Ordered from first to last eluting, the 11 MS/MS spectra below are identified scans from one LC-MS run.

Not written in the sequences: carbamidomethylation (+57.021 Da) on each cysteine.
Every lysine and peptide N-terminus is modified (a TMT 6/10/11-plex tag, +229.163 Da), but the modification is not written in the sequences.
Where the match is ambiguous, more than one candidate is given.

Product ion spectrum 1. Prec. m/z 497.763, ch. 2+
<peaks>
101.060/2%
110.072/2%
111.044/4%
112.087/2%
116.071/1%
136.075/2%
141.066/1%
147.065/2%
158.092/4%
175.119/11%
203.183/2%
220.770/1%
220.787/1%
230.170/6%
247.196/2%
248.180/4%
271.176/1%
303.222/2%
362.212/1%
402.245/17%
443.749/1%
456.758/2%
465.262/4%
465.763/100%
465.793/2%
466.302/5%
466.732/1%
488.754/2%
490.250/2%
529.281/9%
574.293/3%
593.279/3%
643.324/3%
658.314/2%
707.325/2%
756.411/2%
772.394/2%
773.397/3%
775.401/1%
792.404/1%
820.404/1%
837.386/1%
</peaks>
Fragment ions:
175.119 y(1) +R
402.245 y(4) +GGL
593.279 b(3) +TM[Oxidation]D
707.325 b(5) +GG
820.404 b(6) +L
158.092 y(1)-NH3
271.176 y(2)-NH3
529.281 b(3)-CH4SO
643.324 b(5)-CH4SO
756.411 b(6)-CH4SO
303.222 a(1)
465.763 precursor-CH4SO++
488.754 precursor-H2O++
112.087 Imm-R-NH3
230.170 whole tag
Call: TM[Oxidation]DGGLR, 0.95

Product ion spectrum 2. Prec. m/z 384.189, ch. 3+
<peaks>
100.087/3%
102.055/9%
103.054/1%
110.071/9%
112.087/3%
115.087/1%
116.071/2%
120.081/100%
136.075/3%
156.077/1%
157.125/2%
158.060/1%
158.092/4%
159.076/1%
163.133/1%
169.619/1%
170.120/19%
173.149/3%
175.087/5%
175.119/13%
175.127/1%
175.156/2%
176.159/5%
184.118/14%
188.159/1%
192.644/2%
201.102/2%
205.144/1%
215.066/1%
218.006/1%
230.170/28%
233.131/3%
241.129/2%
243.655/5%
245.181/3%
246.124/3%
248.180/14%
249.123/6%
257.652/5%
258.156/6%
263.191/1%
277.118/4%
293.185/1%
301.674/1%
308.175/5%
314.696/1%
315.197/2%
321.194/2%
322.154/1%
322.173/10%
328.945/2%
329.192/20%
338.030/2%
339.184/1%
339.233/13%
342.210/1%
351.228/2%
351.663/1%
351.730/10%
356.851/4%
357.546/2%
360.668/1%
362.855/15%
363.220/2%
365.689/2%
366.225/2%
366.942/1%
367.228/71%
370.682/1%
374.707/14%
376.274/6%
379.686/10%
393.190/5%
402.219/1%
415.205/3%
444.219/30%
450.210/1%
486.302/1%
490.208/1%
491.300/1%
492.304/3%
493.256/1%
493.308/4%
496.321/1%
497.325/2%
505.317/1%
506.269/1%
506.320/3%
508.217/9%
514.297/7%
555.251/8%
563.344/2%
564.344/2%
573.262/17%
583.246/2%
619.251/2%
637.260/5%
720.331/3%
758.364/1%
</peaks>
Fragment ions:
175.119 y(1) +R
322.154 y(2) +M[Oxidation]
393.190 y(3) +A
508.217 y(4) +D
637.260 y(5) +E
367.228 b(1) +H
184.118 b(1)++
514.297 b(2) +F
257.652 b(2)++
322.173 b(3)++ +E
758.364 b(4) +D
379.686 b(4)++
415.205 b(5)++ +A
158.092 y(1)-NH3
258.156 y(2)-CH4SO
329.192 y(3)-CH4SO
444.219 y(4)-CH4SO
490.208 y(4)-H2O
573.262 y(5)-CH4SO
619.251 y(5)-H2O
720.331 y(6)-CH4SO
370.682 b(4)-H2O++
339.233 a(1)
486.302 a(2)
362.855 precursor-CH4SO+++
249.123 internal FE-CO
277.118 internal FE
102.055 Imm-E
110.071 Imm-H
112.087 Imm-R-NH3
120.081 Imm-F
230.170 whole tag
Call: HFEDAM[Oxidation]R, 0.99

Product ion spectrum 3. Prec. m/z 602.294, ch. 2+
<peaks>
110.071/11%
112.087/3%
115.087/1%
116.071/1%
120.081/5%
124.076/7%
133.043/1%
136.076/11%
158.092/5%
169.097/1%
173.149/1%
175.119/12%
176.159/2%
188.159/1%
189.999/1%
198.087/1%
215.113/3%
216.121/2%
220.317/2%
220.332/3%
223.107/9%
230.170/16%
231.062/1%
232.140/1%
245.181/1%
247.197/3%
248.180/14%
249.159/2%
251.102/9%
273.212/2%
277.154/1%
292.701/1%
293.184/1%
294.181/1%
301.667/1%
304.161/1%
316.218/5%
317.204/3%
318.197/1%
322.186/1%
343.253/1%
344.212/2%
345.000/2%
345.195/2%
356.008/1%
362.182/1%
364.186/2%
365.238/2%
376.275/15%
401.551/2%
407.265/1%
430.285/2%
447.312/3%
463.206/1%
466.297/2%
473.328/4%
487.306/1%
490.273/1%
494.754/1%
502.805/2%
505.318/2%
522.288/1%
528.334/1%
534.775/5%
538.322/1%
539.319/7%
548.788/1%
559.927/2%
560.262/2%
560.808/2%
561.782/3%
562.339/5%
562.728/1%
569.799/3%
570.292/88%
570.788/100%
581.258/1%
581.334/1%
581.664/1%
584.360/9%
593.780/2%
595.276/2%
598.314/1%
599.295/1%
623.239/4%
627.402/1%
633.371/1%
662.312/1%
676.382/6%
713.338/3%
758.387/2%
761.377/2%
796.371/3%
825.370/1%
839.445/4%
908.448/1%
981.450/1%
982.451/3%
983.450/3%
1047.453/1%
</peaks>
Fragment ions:
175.119 y(1) +R
232.140 y(2) +G
713.338 y(6)
344.212 b(1) +N
662.312 b(4) +M[Oxidation]GN
825.370 b(5) +Y
158.092 y(1)-NH3
215.113 y(2)-NH3
362.182 y(3)-NH3
796.371 y(7)-CH4SO
598.314 b(4)-CH4SO
761.377 b(5)-CH4SO
908.448 b(6)-CH4SO
316.218 a(1)
570.292 precursor-CH4SO++
593.780 precursor-NH3++
112.087 Imm-R-NH3
120.081 Imm-F
136.076 Imm-Y
230.170 whole tag
Call: NM[Oxidation]GNYFGR, 0.90

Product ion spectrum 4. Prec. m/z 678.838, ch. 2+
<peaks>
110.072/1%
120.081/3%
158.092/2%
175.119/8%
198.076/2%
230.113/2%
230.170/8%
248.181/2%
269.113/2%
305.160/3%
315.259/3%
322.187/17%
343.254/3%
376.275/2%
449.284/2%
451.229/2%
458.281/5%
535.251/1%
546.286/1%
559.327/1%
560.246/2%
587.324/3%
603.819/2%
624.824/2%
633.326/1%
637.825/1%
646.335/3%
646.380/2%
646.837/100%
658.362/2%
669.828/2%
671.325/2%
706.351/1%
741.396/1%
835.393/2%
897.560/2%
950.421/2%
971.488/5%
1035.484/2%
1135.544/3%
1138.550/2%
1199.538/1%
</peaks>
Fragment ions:
175.119 y(1) +R
322.187 y(2) +F
451.229 y(3) +E
343.254 b(1) +I
458.281 b(2) +D
587.324 b(3) +E
658.362 b(4) +A
1035.484 b(7) +M[Oxidation]TE
158.092 y(1)-NH3
305.160 y(2)-NH3
535.251 y(4)-NH3
706.351 y(6)-CH4SO
835.393 y(7)-CH4SO
950.421 y(8)-CH4SO
741.396 b(5)-CH4SO
971.488 b(7)-CH4SO
315.259 a(1)
559.327 a(3)
646.837 precursor-CH4SO++
669.828 precursor-H2O++
120.081 Imm-F
230.170 whole tag
Call: IDEAM[Oxidation]TEFR, 0.99

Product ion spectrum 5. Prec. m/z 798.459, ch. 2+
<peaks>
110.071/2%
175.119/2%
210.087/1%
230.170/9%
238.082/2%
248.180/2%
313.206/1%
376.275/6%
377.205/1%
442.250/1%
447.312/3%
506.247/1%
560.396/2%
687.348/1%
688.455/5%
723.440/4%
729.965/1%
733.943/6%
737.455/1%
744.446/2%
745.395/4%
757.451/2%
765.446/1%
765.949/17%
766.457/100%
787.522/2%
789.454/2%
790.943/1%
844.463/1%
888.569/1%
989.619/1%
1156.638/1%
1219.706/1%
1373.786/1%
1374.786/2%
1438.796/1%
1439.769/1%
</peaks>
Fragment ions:
376.275 y(1) +K
447.312 y(2) +A
560.396 y(3) +L
688.455 y(5) +GA
787.522 y(6) +V
888.569 y(7) +T
989.619 y(8) +T
1219.706 y(10) +ET
377.205 b(1) +M[Oxidation]
506.247 b(2) +E
442.250 b(2)-CH4SO
745.395 b(5)-CH4SO
844.463 b(6)-CH4SO
1156.638 b(10)-CH4SO
766.457 precursor-CH4SO++
789.454 precursor-H2O++
230.170 whole tag
Call: M[Oxidation]ETTTVGALAK, 0.90

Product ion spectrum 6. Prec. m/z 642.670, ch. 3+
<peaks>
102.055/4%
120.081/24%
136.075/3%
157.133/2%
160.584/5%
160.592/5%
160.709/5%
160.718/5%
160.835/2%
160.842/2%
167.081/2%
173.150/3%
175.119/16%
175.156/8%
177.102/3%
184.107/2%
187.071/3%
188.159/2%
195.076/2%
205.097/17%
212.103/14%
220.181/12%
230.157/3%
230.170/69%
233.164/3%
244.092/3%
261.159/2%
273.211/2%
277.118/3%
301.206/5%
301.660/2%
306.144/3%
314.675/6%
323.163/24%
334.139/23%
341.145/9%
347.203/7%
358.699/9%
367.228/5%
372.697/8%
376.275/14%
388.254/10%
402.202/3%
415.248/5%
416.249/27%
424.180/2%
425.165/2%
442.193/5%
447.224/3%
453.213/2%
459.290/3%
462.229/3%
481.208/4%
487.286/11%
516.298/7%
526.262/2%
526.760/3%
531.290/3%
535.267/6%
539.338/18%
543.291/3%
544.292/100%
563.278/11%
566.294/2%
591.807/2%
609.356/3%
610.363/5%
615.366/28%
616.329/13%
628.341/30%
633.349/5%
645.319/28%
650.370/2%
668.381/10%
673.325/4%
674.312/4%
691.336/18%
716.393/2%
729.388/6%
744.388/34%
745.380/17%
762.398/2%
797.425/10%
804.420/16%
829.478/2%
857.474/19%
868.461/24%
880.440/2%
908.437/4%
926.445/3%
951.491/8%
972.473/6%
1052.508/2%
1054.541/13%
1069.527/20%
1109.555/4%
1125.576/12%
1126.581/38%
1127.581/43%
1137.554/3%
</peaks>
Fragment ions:
175.119 y(1) +R
531.290 y(5)
628.341 y(6) +P
314.675 y(6)++
729.388 y(7) +T
972.473 y(9) +NE
1069.527 y(10) +P
535.267 y(10)++
591.807 y(11)++ +I
367.228 b(1) +H
645.319 b(3) +YD
323.163 b(3)++
744.388 b(4) +V
372.697 b(4)++
857.474 b(5) +I
1052.508 y(10)-NH3
526.262 y(10)-H2O++
716.393 a(4)
829.478 a(5)
341.145 internal PNE
442.193 internal PNET
102.055 Imm-E
136.075 Imm-Y
230.170 whole tag
Call: HYDVIPNETPGALDR, 0.99

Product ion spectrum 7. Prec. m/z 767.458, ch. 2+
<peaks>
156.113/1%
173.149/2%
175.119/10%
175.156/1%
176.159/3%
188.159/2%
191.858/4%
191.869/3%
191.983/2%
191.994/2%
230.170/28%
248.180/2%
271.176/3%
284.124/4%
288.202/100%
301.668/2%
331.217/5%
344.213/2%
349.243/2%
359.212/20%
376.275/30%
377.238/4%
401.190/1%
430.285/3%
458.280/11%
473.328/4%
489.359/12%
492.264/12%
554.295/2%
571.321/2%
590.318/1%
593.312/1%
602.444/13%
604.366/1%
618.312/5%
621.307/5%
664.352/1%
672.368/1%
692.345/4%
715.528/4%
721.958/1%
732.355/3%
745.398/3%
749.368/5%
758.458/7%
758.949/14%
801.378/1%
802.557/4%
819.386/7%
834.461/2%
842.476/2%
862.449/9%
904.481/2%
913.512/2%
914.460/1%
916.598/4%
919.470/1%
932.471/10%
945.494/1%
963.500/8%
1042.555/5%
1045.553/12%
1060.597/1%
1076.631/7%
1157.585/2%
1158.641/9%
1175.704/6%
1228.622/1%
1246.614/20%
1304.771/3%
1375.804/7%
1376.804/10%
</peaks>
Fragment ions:
376.275 y(1) +K
489.359 y(2) +I
602.444 y(3) +L
715.528 y(4) +I
802.557 y(5) +S
916.598 y(6) +N
1076.631 y(7) +C
1175.704 y(8) +V
359.212 b(1) +E
458.280 b(2) +V
618.312 b(3) +C
732.355 b(4) +N
819.386 b(5) +S
932.471 b(6) +I
1045.553 b(7) +L
1158.641 b(8) +I
801.378 b(5)-H2O
914.460 b(6)-H2O
331.217 a(1)
430.285 a(2)
590.318 a(3)
904.481 a(6)
758.458 precursor-H2O++
758.949 precursor-NH3++
230.170 whole tag
Call: EVCNSILIK, 0.99
Likely interfering peptide: FDEAGITPADIR, charge 2, m/z 767.41; its peaks: y(1) 175.119, y(2) 288.202, b(2) 492.264, y(5) 571.321, b(3) 621.307, y(6) 672.368, b(4) 692.345, b(5) 749.368, y(8) 842.476, b(6) 862.449, y(9) 913.512, b(7) 963.500, y(10) 1042.555, y(11) 1157.585, b(10) 1246.614

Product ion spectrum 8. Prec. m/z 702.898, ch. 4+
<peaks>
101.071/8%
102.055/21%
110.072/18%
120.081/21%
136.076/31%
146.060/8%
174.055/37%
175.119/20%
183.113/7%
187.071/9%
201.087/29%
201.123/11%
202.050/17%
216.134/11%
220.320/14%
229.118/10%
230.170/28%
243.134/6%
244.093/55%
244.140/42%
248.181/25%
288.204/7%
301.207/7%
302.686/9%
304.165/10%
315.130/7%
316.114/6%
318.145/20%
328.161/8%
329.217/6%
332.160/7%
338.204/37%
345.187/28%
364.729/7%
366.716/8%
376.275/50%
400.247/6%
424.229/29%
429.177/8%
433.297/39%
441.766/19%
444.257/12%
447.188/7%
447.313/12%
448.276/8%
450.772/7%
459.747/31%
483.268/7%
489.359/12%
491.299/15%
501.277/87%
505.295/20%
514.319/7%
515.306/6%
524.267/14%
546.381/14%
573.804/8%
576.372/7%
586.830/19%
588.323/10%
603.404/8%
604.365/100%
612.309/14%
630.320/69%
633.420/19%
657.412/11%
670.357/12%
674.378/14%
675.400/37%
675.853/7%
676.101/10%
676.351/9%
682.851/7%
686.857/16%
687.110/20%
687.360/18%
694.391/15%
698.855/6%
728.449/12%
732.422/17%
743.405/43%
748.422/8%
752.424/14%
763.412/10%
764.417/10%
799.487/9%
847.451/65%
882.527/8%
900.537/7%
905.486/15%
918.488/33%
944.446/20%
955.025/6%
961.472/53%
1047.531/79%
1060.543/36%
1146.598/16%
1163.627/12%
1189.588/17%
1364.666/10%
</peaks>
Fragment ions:
376.275 y(1) +K
433.297 y(2) +G
546.381 y(3) +L
763.412 y(12)++
905.486 y(15)++ +GQV
955.025 y(16)++ +V
657.412 b(5)
728.449 b(6) +A
799.487 b(7) +A
900.537 b(8) +T
882.527 b(8)-H2O
101.071 Imm-Q
102.055 Imm-E
110.072 Imm-H
230.170 whole tag
Call: VLSAGAATVGQVGNLDHENISLGK, 0.90

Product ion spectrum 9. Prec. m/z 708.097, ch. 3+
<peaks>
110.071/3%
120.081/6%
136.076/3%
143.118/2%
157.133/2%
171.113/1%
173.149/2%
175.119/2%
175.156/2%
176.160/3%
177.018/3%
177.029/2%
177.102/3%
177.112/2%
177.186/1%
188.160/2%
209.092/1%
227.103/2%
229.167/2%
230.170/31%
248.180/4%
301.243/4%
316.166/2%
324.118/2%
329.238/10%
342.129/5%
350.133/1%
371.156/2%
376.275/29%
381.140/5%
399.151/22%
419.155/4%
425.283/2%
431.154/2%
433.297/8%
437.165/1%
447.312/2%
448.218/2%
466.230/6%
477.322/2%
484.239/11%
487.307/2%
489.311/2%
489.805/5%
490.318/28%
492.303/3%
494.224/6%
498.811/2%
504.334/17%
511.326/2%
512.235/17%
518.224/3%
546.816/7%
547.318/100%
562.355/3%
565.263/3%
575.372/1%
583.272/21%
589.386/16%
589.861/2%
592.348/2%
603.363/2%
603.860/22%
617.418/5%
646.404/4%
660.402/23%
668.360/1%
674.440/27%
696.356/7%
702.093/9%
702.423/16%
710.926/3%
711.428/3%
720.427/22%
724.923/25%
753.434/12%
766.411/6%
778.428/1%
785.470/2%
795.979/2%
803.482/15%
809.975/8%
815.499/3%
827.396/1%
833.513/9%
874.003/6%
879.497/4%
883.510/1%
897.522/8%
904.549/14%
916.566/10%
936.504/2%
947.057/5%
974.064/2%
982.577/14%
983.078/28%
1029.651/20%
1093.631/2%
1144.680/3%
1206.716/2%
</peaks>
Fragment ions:
376.275 y(1) +K
504.334 y(2) +Q
617.418 y(3) +L
674.440 y(4) +G
803.482 y(5) +E
916.566 y(6) +L
1029.651 y(7) +I
1144.680 y(8) +D
897.522 y(11)++ +YKE
329.238 b(1) +V
492.303 b(2) +Y
425.283 b(3)++ +K
489.805 b(4)++ +E
1093.631 b(5) +D
547.318 b(5)++
1206.716 b(6) +I
603.860 b(6)++
660.402 b(7)++ +L
724.923 b(8)++ +E
753.434 b(9)++ +G
809.975 b(10)++ +L
874.003 b(11)++ +Q
487.307 y(2)-NH3
785.470 y(5)-H2O
301.243 a(1)
702.093 precursor-H2O+++
702.423 precursor-NH3+++
143.118 internal GL-CO
171.113 internal GL
136.076 Imm-Y
230.170 whole tag
Call: VYKEDILEGLQK, 0.99

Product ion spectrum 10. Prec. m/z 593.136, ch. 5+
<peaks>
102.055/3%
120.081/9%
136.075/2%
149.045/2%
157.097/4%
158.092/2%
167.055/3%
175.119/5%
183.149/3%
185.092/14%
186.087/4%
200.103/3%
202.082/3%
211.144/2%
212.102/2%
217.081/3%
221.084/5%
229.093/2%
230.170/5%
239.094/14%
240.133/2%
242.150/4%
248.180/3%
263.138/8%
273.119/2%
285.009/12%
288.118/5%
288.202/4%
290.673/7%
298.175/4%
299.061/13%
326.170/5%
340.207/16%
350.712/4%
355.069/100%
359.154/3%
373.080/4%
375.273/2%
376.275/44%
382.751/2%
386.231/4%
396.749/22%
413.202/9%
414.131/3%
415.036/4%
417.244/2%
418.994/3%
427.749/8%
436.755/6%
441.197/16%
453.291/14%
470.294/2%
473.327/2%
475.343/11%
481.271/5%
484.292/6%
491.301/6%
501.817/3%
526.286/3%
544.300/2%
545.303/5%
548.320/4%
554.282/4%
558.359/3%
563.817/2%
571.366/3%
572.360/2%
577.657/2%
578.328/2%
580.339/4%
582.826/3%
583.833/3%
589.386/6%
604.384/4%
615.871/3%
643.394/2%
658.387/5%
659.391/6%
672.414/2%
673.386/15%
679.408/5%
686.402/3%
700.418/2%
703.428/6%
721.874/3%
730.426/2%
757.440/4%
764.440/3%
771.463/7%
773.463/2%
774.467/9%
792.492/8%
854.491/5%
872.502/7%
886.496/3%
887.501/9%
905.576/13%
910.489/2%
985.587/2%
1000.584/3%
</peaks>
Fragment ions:
376.275 y(1) +K
475.343 y(2) +V
589.386 y(3) +N
703.428 y(4) +N
774.467 y(5) +A
481.271 b(2) +NH
580.339 b(3) +V
290.673 b(3)++
679.408 b(4) +V
340.207 b(4)++
792.492 b(5) +I
396.749 b(5)++
905.576 b(6) +L
453.291 b(6)++
501.817 b(7)++ +P
558.359 b(8)++ +L
615.871 b(9)++ +D
673.386 b(10)++ +D
572.360 y(3)-NH3
686.402 y(4)-NH3
757.440 y(5)-NH3
764.440 b(12)-H2O++
242.150 internal AVA
273.119 internal SNA
288.118 internal ASE
326.170 internal PLD
359.154 internal AASE
441.197 internal PLDD
554.282 internal PLDDL
102.055 Imm-E
230.170 whole tag
Call: NHVVILPLDDLSNAASEAVANNVK, 0.99

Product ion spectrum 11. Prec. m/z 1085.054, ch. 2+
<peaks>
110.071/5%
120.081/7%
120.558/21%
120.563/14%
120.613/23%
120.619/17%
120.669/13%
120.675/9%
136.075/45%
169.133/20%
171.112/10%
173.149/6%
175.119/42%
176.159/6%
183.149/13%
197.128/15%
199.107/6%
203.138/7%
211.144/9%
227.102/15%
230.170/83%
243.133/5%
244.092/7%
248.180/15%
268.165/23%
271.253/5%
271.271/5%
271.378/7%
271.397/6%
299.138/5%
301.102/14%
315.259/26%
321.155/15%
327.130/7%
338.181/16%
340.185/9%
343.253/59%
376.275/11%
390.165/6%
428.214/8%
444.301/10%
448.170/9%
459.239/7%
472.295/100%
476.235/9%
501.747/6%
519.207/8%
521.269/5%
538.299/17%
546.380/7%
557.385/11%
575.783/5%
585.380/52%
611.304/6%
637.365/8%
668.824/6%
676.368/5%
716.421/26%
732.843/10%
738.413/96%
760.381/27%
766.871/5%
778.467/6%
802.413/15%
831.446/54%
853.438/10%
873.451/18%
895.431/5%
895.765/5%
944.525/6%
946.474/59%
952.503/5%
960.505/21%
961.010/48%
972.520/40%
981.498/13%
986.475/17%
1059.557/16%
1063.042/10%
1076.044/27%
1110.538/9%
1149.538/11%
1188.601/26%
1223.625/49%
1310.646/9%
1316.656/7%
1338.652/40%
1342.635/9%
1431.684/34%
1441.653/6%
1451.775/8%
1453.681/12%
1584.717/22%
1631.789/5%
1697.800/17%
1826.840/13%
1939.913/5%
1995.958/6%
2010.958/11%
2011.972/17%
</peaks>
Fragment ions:
175.119 y(1) +R
338.181 y(2) +Y
538.299 y(4) +SI
637.365 y(5) +V
738.413 y(6) +T
853.438 y(7) +D
981.498 y(8) +Q
1110.538 y(9) +E
1223.625 y(10) +L
1338.652 y(11) +D
1453.681 y(12) +D
1584.717 y(13) +M
1697.800 y(14) +I
1826.840 y(15) +E
343.253 b(1) +L
472.295 b(2) +E
585.380 b(3) +I
716.421 b(4) +M
831.446 b(5) +D
946.474 b(6) +D
1059.557 b(7) +L
1188.601 b(8) +E
1316.656 b(9) +Q
1431.684 b(10) +D
1631.789 b(12) +TV
321.155 y(2)-NH3
521.269 y(4)-NH3
315.259 a(1)
444.301 a(2)
557.385 a(3)
1076.044 precursor-H2O++
243.133 internal EI
244.092 internal QD
136.075 Imm-Y
230.170 whole tag
Call: LEIMDDLEQDTVSIYR, 0.99

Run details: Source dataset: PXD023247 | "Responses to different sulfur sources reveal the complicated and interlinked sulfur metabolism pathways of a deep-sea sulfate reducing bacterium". Organism(s): Oceanidesulfovibrio marinus. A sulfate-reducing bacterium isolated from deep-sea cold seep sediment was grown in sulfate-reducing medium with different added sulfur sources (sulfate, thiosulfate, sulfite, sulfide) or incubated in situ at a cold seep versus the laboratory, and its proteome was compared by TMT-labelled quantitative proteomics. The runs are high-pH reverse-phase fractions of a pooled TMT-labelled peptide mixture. Sample details: run type: fraction series; strain: CS1; material: cells. Peptides were produced with trypsin as the protease. Instrument = Q Exactive Plus; fragmentation = HCD.